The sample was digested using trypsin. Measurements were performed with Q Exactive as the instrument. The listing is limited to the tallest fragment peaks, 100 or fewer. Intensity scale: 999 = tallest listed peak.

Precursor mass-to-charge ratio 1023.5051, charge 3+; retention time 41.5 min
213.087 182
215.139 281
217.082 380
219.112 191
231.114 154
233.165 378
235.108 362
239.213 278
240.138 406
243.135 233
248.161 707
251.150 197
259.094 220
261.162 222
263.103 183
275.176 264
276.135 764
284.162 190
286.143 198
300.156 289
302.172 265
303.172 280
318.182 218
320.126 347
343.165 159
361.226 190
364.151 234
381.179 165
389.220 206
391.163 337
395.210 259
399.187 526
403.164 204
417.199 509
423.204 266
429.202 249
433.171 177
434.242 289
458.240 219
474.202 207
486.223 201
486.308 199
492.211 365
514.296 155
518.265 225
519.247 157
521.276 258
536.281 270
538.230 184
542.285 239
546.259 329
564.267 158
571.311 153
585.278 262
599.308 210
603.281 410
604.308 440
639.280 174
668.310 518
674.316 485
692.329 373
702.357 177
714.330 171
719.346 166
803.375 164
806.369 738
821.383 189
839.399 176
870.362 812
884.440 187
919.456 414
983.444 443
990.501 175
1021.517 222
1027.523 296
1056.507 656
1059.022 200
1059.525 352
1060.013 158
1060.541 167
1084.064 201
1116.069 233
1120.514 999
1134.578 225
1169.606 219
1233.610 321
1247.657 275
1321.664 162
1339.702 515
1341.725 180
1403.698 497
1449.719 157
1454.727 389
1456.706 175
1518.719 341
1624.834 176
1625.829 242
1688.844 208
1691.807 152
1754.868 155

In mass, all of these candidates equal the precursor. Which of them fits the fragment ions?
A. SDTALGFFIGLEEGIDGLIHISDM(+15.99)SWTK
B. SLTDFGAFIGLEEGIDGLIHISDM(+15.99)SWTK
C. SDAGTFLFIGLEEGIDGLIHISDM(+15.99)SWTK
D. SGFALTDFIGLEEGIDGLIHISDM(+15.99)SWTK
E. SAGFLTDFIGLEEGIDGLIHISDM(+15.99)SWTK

The answer is B, SLTDFGAFIGLEEGIDGLIHISDM(+15.99)SWTK.

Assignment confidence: very strong
Annotation: y2 = 248.161; y3 = 434.242; y4 = 521.276; y5 = 668.310; y7 = 870.362; y8 = 983.444; y9 = 1120.514; y10 = 1233.610; y12 = 1403.698; y12++ = 702.357; y13 = 1518.719; y15 = 1688.844; y19++ = 1059.022; b3 = 302.172; b4 = 417.199; b5 = 564.267; b7 = 692.329; b8 = 839.399; y5-CH4SO = 604.308; y7-CH4SO = 806.369; y8-CH4SO = 919.456; y10-CH4SO = 1169.606; y12-CH4SO = 1339.702; y13-CH4SO = 1454.727; y15-CH4SO = 1624.834; y18-H2O++ = 1021.517; b3-H2O = 284.162; b4-H2O = 399.187; b5-H2O = 546.259; b6-H2O = 603.281; b7-H2O = 674.316; b8-H2O = 821.383; b22-H2O++ = 1134.578; internal FGA = 276.135; internal GID = 286.143; internal GLE = 300.156; internal FIG = 318.182; internal DFG = 320.126; internal GIDG = 343.165; internal TDF = 364.151; internal GAFI = 389.220; internal DFGA = 391.163; internal FGAF = 423.204; internal GLEE = 429.202; y19++ M+1 = 1059.525; y15-CH4SO M+1 = 1625.829